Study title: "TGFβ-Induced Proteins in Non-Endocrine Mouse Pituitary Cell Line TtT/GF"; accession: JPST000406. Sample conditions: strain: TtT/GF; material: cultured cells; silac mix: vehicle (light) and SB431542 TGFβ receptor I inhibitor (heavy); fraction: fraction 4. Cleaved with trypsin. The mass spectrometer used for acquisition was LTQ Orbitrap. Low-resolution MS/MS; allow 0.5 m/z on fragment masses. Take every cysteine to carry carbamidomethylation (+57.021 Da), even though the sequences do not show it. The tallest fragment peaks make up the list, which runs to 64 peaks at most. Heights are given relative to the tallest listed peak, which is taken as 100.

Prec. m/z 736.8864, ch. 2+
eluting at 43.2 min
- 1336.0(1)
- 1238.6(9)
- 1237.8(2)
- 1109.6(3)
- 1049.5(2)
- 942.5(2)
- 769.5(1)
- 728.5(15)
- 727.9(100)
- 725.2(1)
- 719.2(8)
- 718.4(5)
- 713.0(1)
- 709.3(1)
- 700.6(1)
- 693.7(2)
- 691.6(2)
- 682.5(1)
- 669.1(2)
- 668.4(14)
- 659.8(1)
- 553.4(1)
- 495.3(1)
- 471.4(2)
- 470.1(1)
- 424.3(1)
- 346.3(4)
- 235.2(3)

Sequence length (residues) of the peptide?
13 amino acid residues.

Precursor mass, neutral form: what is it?
The m/z less the proton mass (1.00728), all multiplied by 2, is 1471.758 Da.

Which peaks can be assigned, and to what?
424.3 is y4, 553.4 is y5, 1109.6 is y10, 1238.6 is y11, 668.4 is y12 2+, 235.2 is b2, 1049.5 is b9, 346.3 is b3-H2O, 727.9 is p-H2O 2+

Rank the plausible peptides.
HPELNISEEGITK[Label:13C(6)]
Confidence: 99%
Could also be: none found

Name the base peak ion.
That peak, m/z 727.9, is p-H2O 2+: the whole peptide after loss of water.

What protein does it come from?
Nucleolar transcription factor 1 (Ubtf, P25976), residues 267 to 279.

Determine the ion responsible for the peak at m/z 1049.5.
m/z 1049.5, ion b9, the first 9 residues (HPELNISEE), charge 1+.

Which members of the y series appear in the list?
y4, y5, y10, y11 and y12.